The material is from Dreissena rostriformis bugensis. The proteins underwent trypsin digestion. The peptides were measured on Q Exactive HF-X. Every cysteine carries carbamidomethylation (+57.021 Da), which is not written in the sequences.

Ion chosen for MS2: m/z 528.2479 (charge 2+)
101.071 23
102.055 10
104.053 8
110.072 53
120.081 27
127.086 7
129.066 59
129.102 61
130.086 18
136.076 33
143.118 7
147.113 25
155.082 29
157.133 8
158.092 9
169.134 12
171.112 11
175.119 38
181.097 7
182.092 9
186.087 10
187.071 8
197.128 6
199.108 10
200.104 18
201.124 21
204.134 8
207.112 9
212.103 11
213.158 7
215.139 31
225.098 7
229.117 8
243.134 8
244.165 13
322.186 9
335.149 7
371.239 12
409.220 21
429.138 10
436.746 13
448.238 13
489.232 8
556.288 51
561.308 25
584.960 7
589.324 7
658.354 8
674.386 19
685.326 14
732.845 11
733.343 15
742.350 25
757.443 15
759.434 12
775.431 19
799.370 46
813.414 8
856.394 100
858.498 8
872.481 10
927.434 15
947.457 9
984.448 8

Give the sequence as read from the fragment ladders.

Given a precursor m/z of 528.2479 and a charge of 2+, the neutral mass equals 1054.481 Da.

y ladder (C-terminus first), start = water + proton (19.018):
y1 175.119: +156.101 = R
y2 322.186: +147.067 = F
y3 409.220: +87.034 = S
y4 556.288: +147.068 = F
y5 685.326: +129.038 = E
y6 742.350: +57.024 = G
y7 799.370: +57.020 = G
y8 856.394: +57.024 = G
y9 927.434: +71.040 = A
y10 984.448: +57.014 = G
Step from the final y ion to the whole peptide (MH+): 71.04 = A

The b series goes from the N-terminus, and its starting value is a proton (1.007):
b ion 129.066: +128.059 = a gap that may be Q, or A + G (this step gives no order)
b ion 200.104: +71.038 = A

The peptide matched here is AGAGGGEFSFR; its mass is calculated as 1054.483 Da.

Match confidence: 99%
Fragment matches: 101.071: a2 | 102.055: immonium E | 120.081: immonium F | 129.066: b2 | 158.092: y1-NH3 | 175.119: y1 | 182.092: b3-H2O | 186.087: internal-GAG | 187.071: internal-GE | 200.104: b3 | 322.186: y2 | 409.220: y3 | 556.288: y4 | 685.326: y5 | 742.350: y6 | 799.370: y7 | 856.394: y8 | 927.434: y9 | 984.448: y10